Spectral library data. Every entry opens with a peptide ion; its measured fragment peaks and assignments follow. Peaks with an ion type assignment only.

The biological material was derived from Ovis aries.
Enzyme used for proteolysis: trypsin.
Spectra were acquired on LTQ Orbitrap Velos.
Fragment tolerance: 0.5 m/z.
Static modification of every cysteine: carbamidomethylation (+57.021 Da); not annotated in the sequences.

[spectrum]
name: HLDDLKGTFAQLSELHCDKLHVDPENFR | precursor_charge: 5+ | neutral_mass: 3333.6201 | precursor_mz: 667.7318
Peak m/z	rel. int.	Ion
251.12	524	b2
322.28	80	y2
331.81	100	y5^2
348.26	163	b3-H2O
366.17	132	b3
419.28	100	y3-NH3
436.23	270	y3
481.23	999	b4
565.25	101	y4
594.37	421	b5
595.38	101	b5+i
645.45	83	y5-NH3
722.56	161	b6
723.51	68	b6+i
765.73	308	y12^2
777.51	517	y6
826.11	66	b15-H2O^2
872.00	210	y22^3
876.61	272	y7
877.63	113	y7+i
955.06	83	y15^2
1013.76	71	y8
Probability correct: 99%

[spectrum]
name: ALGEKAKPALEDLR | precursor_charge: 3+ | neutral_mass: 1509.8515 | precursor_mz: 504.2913
Peak m/z	rel. int.	Ion
157.17	143	a2 or y1-H2O
175.16	51	y1
185.07	92	b2
242.15	25	b3
270.19	38	y2-H2O
271.25	42	y2-NH3
288.19	999	y2
371.24	34	b4
403.30	42	y3
514.37	58	y4-H2O
532.38	104	y4
533.36	26	y4+i
612.49	421	b12^2
645.43	132	y5
646.51	36	y5+i
664.07	220	y12^2
716.46	48	y6
717.51	16	y6+i
795.53	46	b8
796.66	30	b8+i
813.50	112	y7
814.49	46	y7+i
Probability correct: 99%

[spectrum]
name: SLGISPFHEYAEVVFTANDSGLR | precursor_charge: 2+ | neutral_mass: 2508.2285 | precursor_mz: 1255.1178
Peak m/z	rel. int.	Ion
432.25	576	y4
547.45	85	y5
661.41	108	y6
674.49	98	a7
732.39	243	y7
733.42	102	y7+i
821.70	92	b8-H2O
833.48	444	y8
834.52	107	y8+i
839.61	108	b8
950.65	102	b9-H2O
963.63	82	y9-NH3
968.62	335	b9
969.67	113	b9+i
980.59	999	y9
981.59	389	y9+i
1061.65	133	y10-H2O
1070.09	108	y19^2
1079.70	828	y10
1080.73	375	y10+i
1131.71	330	b10
1132.74	113	b10+i
1155.34	160	y21^2
1178.77	613	y11
1179.75	180	y11+i
1202.68	304	b11
1203.71	168	b11+i
1307.76	522	y12
1308.90	240	y12+i
1331.84	279	b12
1332.82	138	b12+i
1378.91	688	y13
1379.93	353	y13+i
1430.77	552	b13
1431.89	220	b13+i
1530.01	432	b14
1530.88	234	b14+i
1541.92	825	y14
1543.03	731	y14+i
1670.98	495	y15
1671.99	321	y15+i
1677.06	176	b15
1678.03	104	b15+i
1778.09	112	b16
1808.11	158	y16
1809.07	216	y16+i
Probability correct: 99%